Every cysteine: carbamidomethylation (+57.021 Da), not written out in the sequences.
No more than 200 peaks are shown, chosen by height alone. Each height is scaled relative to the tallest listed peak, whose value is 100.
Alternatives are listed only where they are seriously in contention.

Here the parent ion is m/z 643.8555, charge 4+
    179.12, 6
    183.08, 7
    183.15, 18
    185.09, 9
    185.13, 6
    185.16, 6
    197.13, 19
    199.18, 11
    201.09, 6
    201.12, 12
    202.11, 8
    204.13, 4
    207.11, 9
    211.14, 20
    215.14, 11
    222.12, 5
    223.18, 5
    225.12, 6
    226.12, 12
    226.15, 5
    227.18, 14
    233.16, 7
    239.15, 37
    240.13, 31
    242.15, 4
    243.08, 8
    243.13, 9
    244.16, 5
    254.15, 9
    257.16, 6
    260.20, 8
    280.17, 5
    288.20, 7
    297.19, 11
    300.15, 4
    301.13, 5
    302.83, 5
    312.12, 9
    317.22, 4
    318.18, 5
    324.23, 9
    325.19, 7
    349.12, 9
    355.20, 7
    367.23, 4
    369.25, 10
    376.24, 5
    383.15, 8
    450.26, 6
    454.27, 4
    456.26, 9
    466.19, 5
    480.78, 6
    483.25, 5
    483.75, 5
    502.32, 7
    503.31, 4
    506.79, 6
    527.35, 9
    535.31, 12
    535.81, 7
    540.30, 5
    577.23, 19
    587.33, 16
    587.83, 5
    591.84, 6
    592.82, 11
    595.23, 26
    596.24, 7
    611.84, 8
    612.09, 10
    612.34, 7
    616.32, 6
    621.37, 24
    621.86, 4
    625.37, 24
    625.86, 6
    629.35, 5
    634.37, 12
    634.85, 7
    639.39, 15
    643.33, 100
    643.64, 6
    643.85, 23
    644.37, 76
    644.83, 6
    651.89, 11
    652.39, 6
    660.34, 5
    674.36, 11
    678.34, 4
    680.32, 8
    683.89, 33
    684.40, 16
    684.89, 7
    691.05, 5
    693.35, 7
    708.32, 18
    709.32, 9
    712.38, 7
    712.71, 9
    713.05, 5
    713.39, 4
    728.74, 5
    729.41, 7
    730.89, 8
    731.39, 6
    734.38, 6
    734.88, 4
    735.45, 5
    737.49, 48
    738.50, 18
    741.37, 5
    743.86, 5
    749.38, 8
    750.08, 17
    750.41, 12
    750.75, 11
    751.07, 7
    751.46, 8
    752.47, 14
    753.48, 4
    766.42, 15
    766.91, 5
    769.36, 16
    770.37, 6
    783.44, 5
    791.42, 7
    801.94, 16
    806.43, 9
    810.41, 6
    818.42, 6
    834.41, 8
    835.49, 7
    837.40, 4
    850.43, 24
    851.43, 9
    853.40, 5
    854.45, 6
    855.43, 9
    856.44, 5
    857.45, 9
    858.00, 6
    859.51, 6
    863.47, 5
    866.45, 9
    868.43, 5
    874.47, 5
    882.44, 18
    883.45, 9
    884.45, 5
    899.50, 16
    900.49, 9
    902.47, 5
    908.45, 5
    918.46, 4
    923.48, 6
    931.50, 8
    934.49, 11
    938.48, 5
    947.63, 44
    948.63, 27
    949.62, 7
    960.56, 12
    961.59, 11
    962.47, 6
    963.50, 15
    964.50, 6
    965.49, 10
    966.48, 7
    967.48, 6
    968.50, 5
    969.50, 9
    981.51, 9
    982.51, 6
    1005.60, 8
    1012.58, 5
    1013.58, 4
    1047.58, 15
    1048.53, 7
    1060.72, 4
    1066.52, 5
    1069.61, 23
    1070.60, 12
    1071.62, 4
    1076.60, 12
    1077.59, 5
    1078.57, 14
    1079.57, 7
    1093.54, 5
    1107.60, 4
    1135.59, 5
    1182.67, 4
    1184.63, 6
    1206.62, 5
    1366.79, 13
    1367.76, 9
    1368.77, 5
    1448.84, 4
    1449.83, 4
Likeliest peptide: AGPVLSVSHGMGIPSIGIM[Oxidation]LHELIK
Reliability: 99%
Chemical formula: C115H194N30O32S2
Theoretical neutral mass: 2571.3917 Da
Explained intensity: 20%
Bond coverage: 15 of 24
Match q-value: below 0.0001
Protein's organism: Mus musculus
Measured neutral mass: 2571.393 Da
Order not shown by the fragments: A1-G2, S6-S8, H9-G12, P14-S15, E22-L23, I24-K25
Peak labels: 226.12: b3+; 260.20: y2+; 297.19: a4+; 325.19: b4+; 450.26: y7++; 456.26: y12+++; 502.32: y4+; 506.79: y8++; 535.31: y9++; 535.81: y9++ isotope; 591.84: y10++; 611.84: y23++++; 612.09: y23++++ isotope; 612.34: y23++++ 2nd isotope; 621.37: y5-H2O+; 639.39: y5+; 651.89: y12-CH4SO++; 652.39: y12-CH4SO++ isotope; 683.89: y12++; 684.40: y12++ isotope; 684.89: y12++ 2nd isotope; 712.38: y20+++; 712.71: y20+++ isotope; 713.05: y20+++ 2nd isotope; 735.45: y6-NH3+; 750.08: y21+++; 752.47: y6+; 753.48: y6+ isotope; 854.45: y16-NH3++; 899.50: y7+; 931.50: y17++; 1012.58: y8+; 1013.58: y8+ isotope; 1069.61: y9+; 1070.60: y9+ isotope; 1071.62: y9+ 2nd isotope; 1093.54: b12+; 1182.67: y10+; 1206.62: b13+; 1366.79: y12+
Probable co-eluting peptide: EAEAAIYHLQLFEELR, 3+, precursor 644.67. Ions: 201.09: b2+; 288.20: y2+; 693.35: y5+; 934.49: y7+; 1047.58: y8+; 1184.63: y9+

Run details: The origin of the sample is Mus musculus. Experimental condition: strain: C57BL/6; material: jejunum enterocytes. Proteins were subjected to digestion with trypsin. Fragmentation | HCD.